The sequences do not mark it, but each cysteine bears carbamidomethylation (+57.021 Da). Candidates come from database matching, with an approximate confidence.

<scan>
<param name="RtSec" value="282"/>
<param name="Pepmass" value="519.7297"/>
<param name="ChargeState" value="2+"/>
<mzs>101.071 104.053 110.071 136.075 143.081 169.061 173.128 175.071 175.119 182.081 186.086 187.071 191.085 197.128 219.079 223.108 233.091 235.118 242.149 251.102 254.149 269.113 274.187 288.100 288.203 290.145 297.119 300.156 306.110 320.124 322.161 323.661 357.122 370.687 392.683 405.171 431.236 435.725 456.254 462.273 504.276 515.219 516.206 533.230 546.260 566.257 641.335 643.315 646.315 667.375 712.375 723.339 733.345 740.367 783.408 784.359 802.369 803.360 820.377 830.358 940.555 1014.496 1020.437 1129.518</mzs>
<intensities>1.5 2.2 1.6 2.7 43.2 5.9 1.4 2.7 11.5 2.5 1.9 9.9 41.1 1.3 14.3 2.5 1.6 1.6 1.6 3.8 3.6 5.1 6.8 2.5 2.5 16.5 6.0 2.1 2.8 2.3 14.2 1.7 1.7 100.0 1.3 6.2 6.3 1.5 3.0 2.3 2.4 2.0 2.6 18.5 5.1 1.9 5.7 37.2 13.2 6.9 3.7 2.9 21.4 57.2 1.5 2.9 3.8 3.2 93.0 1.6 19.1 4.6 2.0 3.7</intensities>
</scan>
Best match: SMSSLQDDR
Confidence: 99%
Elemental formula: C39H67N13O18S
Theoretical neutral mass: 1037.4448 Da
Precursor error: +0.1 ppm
Intensity explained: 39%
Bonds covered: 7 of 8
Measured neutral mass: 1037.445 Da
Residues the ladder does not order: S1-M2
Assignments: 101.071 [Q immonium]; 104.053 [M immonium]; 175.119 [y1]; 191.085 [a2]; 219.079 [b2]; 288.100 [b3-H2O]; 290.145 [y2]; 306.110 [b3]; 323.661 [y5^2+]; 405.171 [y3]; 515.219 [y4-H2O]; 516.206 [y4-NH3]; 533.230 [y4]; 646.315 [y5]; 733.345 [y6]; 802.369 [y7-H2O]; 820.377 [y7]

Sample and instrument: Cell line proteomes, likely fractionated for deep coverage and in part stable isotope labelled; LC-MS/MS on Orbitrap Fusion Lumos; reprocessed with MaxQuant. Enzyme used for proteolysis: trypsin. MS used: Orbitrap Fusion Lumos.